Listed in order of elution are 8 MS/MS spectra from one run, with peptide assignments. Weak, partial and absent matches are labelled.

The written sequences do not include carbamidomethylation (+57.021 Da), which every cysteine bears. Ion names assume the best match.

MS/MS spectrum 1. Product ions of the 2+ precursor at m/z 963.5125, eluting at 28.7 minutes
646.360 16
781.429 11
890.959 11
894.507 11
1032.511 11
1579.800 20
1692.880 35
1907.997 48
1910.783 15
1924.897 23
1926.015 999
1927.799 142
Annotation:
646.360 y(6)
1032.511 y(10)
781.429 b(7)
894.507 b(8) +I
1579.800 b(15)
1692.880 b(16) +I
1926.015 precursor
Candidates, best first:
* TKELAHTIANNSPMAISK (90%)
Error: +3.3 ppm
Explained intensity: 82%
Order not shown by the fragments: T1-T7, A9-S12, P13-A15, S17-K18

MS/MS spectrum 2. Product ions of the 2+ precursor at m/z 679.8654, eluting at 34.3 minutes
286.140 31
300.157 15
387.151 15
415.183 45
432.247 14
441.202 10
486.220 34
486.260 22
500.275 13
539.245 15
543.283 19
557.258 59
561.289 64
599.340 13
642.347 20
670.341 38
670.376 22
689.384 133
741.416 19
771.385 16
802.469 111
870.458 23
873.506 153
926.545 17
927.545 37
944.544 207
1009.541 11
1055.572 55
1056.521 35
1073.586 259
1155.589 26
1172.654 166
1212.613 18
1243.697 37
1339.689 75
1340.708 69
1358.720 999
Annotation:
432.247 y(4)
561.289 y(5) +E
689.384 y(6) +K
802.469 y(7) +I
873.506 y(8) +A
944.544 y(9) +A
1073.586 y(10) +E
1172.654 y(11) +V
1243.697 y(12) +A
286.140 b(3) +DAV
415.183 b(4) +E
486.220 b(5) +A
557.258 b(6) +A
670.341 b(7) +I
1056.521 b(10) +KEE
1155.589 b(11) +V
1212.613 b(12) +G
543.283 y(5)-H2O
1055.572 y(10)-H2O
539.245 b(6)-H2O
642.347 a(7)
1358.720 precursor
300.157 int. AVE
486.260 int. KEEV
500.275 int. IKEE
Candidates, best first:
* DAVEAAIKEEVGK (99%)
Error: +5.4 ppm
Explained intensity: 89%
Order not shown by the fragments: none

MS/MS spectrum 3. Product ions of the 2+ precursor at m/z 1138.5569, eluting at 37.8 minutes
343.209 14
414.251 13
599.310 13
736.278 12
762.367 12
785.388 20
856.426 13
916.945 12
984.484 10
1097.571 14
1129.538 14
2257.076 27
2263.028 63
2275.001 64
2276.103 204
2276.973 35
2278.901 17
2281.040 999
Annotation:
343.209 y(3) +PAR
414.251 y(4) +A
785.388 y(8)
856.426 y(9) +A
984.484 y(10) +Q
1097.571 y(11) +L
599.310 b(5)
762.367 b(6) +Y
1129.538 precursor-H2O++
2276.103 precursor
Candidates, best first:
* EVQEIYM[+15.9949]GNVLQAGEGQAPAR (90%)
Error: +3.9 ppm
Explained intensity: 21%
Order not shown by the fragments: E1-I5, M7-V10, G14-Q17, P19-R21

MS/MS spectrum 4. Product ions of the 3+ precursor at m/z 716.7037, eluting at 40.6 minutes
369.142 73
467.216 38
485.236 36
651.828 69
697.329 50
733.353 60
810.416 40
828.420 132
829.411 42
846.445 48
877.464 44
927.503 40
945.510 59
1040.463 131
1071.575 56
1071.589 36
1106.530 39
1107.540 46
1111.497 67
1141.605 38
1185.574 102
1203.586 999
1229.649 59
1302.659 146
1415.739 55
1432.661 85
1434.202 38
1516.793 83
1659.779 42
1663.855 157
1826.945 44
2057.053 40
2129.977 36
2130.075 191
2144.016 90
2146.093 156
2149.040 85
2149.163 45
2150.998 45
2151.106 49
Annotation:
877.464 y(8)
1106.530 y(10) +DN
1203.586 y(11) +P
1302.659 y(12) +V
651.828 y(12)++
1415.739 y(13) +L
1516.793 y(14) +T
1663.855 y(15) +F
485.236 b(4)
733.353 b(6) +FT
846.445 b(7) +L
945.510 b(8) +V
1185.574 y(11)-H2O
369.142 b(3)-NH3
828.420 b(7)-H2O
829.411 b(7)-NH3
927.503 b(8)-H2O
1107.540 y(10) iso1
Candidates, best first:
* QEQVFTLVPDNESDLKTGK (90%)
Error: +6.8 ppm
Explained intensity: 60%
Order not shown by the fragments: Q1-V4, D10-N11, E12-K19

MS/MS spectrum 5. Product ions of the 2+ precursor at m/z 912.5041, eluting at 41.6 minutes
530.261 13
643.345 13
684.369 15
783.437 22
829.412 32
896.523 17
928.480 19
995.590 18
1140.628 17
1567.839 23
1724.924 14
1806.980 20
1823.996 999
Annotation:
530.261 y(4)
643.345 y(5) +I
829.412 y(7) +GE
928.480 y(8) +V
1140.628 y(10) +VI
1724.924 y(16)
684.369 b(7)
783.437 b(8) +V
896.523 b(9) +I
995.590 b(10) +V
1823.996 precursor
Candidates, best first:
* VGVNADKVIVGEIGYYK (90%)
Error: +5.9 ppm
Explained intensity: 96%
Order not shown by the fragments: G2-K7, G11-E12, G14-K17

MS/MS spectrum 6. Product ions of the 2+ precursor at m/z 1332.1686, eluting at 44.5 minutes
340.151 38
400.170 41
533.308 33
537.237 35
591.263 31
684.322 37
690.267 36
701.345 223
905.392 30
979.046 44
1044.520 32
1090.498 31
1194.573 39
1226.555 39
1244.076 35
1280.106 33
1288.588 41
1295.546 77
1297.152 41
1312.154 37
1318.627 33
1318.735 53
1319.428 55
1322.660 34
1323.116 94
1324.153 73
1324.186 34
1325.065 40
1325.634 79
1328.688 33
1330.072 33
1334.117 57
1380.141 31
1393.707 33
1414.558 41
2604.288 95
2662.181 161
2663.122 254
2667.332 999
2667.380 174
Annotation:
701.345 y(6)
1044.520 y(9) +TLE
1393.707 b(13)
1194.573 b(22)++
684.322 y(6)-NH3
Candidates, best first:
* AGYITPESFVKAEPETLEPAQEEK (60%)
* something unlisted (40%)

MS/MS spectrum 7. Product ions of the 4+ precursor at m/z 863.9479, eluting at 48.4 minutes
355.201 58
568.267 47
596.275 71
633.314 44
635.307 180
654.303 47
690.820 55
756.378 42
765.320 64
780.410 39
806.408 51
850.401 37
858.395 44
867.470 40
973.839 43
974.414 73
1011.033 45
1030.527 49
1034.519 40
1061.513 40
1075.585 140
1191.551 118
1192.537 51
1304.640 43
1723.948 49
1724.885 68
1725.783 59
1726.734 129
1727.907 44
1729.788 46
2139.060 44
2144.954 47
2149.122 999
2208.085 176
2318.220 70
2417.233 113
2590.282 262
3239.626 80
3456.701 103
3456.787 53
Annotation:
867.470 y(8)
2149.122 y(19)
765.320 b(6)
1191.551 b(10)
1304.640 b(11) +I
355.201 int. GIPS
Candidates, best first:
* MTFQEQIQQGIPSQLPEIKPYETSINHAPK (60%)
* something unlisted (40%)

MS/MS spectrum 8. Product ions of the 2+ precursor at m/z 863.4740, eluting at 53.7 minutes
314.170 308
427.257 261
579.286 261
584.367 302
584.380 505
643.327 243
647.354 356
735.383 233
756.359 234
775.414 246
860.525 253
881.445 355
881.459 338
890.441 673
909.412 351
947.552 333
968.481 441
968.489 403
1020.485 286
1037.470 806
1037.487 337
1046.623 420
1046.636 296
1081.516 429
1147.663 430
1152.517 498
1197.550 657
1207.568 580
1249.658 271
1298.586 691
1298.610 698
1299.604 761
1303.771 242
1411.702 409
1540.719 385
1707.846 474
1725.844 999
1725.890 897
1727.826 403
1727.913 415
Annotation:
584.380 y(5)
860.525 y(7) +YL
947.552 y(8) +S
1046.623 y(9) +V
1147.663 y(10) +T
1303.771 y(12) +GV
579.286 b(6)
Candidates, best first:
* ATSYGVTVSYLPLLNK (90%)
Error: -0.8 ppm
Explained intensity: 14%
Order not shown by the fragments: A1-Y4, G5-V6, Y10-L11, P12-K16

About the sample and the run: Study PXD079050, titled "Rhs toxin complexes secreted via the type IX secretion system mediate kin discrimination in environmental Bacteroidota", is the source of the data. The biological material was derived from Chryseobacterium nematophagum. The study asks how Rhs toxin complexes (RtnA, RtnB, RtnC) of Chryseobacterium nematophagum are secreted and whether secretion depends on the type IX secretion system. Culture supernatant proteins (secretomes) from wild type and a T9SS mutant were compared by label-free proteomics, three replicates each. Sample conditions: material: culture supernatant (secreted proteins); time: overnight culture; extract: TCA precipitation. Cleavage enzyme: trypsin. Which instrument? timsTOF HT.